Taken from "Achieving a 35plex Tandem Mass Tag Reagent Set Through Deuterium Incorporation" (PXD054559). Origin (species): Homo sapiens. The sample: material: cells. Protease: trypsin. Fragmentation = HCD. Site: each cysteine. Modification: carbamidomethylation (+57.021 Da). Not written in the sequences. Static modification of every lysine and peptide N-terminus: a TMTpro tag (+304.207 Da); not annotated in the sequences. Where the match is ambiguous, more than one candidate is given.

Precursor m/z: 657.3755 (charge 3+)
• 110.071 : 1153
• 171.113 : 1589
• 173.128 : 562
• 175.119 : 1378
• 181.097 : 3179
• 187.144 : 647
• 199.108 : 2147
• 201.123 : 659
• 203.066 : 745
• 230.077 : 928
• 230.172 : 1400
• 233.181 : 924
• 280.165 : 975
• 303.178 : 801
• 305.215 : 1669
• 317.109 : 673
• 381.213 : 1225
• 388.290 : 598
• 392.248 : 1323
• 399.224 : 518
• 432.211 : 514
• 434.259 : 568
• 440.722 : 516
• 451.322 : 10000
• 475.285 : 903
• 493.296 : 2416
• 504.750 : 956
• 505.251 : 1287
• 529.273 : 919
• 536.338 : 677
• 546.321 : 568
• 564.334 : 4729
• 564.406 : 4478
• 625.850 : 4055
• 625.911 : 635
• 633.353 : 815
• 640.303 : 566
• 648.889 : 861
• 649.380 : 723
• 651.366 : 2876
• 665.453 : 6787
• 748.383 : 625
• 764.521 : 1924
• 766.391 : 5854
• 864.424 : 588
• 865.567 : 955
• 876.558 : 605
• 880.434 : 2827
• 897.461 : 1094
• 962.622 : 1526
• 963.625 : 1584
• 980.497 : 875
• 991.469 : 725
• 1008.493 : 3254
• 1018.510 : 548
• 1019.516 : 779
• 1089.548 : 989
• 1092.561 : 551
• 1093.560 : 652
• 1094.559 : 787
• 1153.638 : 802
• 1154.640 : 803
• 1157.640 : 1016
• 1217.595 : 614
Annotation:
m/z 451.32: y1
m/z 665.45: y3
m/z 766.39: b5
m/z 564.33: b3
m/z 564.41: y2
m/z 1008.49: b7
m/z 181.10: internal-PT-H2O
m/z 651.37: b4
m/z 880.43: b6
m/z 493.30: b2
m/z 199.11: internal-PT
m/z 764.52: y4
m/z 305.22: tag ion
m/z 171.11: internal-PT-CO
m/z 963.63: y6 iso1
m/z 962.62: y6
m/z 392.25: b1
m/z 865.57: y5
m/z 230.08: internal-DN
m/z 475.29: b2-H2O
m/z 980.50: a7
m/z 633.35: b4-H2O
m/z 203.07: internal-SD
m/z 991.47: b7-NH3
m/z 536.34: a3
m/z 317.11: internal-SDN
m/z 201.12: internal-TV
m/z 748.38: b5-H2O
m/z 546.32: b3-H2O
m/z 173.13: internal-TV-CO
m/z 399.22: internal-PTVT
Top candidate: STASDNQPTVTIK
Confidence: 99%
PTMs: only the fixed ones | Elemental formula: C72[13C]14H146N18[15N]4O29 | Precursor error: +3.5 ppm | Intensity explained: 69% | Backbone bonds with an ion: 12 of 12 | Protein's organism: Homo sapiens | Cleavage: one end was not made by the enzyme | Order taken from the database: none